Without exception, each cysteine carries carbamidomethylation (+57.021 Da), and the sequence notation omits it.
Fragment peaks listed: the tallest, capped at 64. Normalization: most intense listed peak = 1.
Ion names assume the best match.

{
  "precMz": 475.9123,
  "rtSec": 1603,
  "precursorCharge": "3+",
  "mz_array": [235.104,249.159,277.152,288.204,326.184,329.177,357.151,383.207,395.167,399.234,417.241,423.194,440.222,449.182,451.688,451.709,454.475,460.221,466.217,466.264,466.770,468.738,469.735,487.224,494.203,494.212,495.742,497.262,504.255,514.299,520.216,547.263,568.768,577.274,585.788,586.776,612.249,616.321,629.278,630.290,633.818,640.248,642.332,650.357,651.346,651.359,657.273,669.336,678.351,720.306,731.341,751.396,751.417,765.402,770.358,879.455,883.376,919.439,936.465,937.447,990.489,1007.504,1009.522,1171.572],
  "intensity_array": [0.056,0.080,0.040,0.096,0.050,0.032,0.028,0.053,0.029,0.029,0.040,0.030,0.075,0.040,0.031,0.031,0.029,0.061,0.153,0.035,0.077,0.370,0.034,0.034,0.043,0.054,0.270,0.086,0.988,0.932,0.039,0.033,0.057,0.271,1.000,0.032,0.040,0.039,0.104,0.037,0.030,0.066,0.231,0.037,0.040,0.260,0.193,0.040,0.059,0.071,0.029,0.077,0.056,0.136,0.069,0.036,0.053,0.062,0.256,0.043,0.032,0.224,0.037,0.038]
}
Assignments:
* 585.788 = y10 2+
* 504.255 = y9 2+
* 514.299 = y4
* 468.738 = y8 2+
* 577.274 = y10-NH3 2+
* 495.742 = y9-NH3 2+
* 651.359 = y5
* 936.465 = y8
* 642.332 = y11 2+
* 1007.504 = y9
* 765.402 = y6
* 288.204 = y2
* 440.222 = y7 2+
* 919.439 = y8-NH3
* 460.221 = y8-NH3 2+
* 383.207 = y6 2+
* 326.184 = y5 2+
* 669.336 = y12-NH3 2+
* 633.818 = y11-NH3 2+
* 399.234 = y3-H2O
* 357.151 = internal-AGNN
Proposed sequence: AALYAGNNHPEIR, 0.99
Mods: none
Molecular formula: C62H96N20O19
Theoretical neutral mass: 1424.7161 Da
Bond coverage: 9 of 12
From protein: Ketoisovalerate oxidoreductase subunit VorA (NEF87_002289, A0ABY6HU73)
Protein positions: 350-362
Species: Candidatus Lokiarchaeum
Stretches of unproven order: P10-E11, I12-R13

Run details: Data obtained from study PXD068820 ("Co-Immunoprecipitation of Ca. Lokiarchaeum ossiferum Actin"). The sample derives from Candidatus Lokiarchaeum ossiferum. Digestion of the proteins employed trypsin. Data were collected on timsTOF HT.